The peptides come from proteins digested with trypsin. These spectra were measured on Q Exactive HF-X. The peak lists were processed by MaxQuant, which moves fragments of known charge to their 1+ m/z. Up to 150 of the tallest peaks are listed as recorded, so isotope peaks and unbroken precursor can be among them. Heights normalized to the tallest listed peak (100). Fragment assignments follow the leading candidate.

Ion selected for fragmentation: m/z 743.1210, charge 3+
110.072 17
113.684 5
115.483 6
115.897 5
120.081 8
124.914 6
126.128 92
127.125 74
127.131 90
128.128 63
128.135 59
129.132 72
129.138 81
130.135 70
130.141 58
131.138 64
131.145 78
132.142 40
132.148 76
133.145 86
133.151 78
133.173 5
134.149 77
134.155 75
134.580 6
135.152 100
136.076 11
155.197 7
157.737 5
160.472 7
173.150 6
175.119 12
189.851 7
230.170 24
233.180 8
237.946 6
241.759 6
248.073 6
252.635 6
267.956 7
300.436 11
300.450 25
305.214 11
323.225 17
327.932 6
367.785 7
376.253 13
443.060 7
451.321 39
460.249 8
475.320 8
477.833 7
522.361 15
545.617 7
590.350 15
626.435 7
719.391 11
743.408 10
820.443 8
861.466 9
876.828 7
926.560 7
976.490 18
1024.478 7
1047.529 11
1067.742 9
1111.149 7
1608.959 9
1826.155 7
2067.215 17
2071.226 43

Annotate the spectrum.
135.152 tag reporter | 126.128 tag reporter | 127.131 tag reporter | 133.145 tag reporter | 129.138 tag reporter | 133.151 tag reporter | 131.145 tag reporter | 134.149 tag reporter | 132.148 tag reporter | 134.155 tag reporter | 127.125 tag reporter | 129.132 tag reporter | 130.135 tag reporter | 131.138 tag reporter | 128.128 tag reporter | 128.135 tag reporter | 130.141 tag reporter | 132.142 tag reporter | 451.321 y1 | 976.490 b7 | 522.361 y2 | 590.350 b3 | 376.253 b1 | 305.214 tag ion | 719.391 b4 | 1047.529 b8 | 1067.742 y4 | 861.466 b6 | 475.320 b2 | 477.833 y3^2+ | 926.560 y12^2+ | 626.435 y6^2+

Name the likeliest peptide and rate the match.
(+304.21)-AVDEAADALLK(+304.21)AK(+304.21)
ID confidence: 99%

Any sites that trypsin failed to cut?
1, after K11.

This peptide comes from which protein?
MICOS complex subunit MIC60 (IMMT, Q16891), residues 287 to 299.

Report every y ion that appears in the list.
y1, y2, y3, y4, y6 and y12.

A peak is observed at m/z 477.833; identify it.
The peak at m/z 477.833 is the ion y3^2+, which here means the last 3 residues (KAK), charge 2+.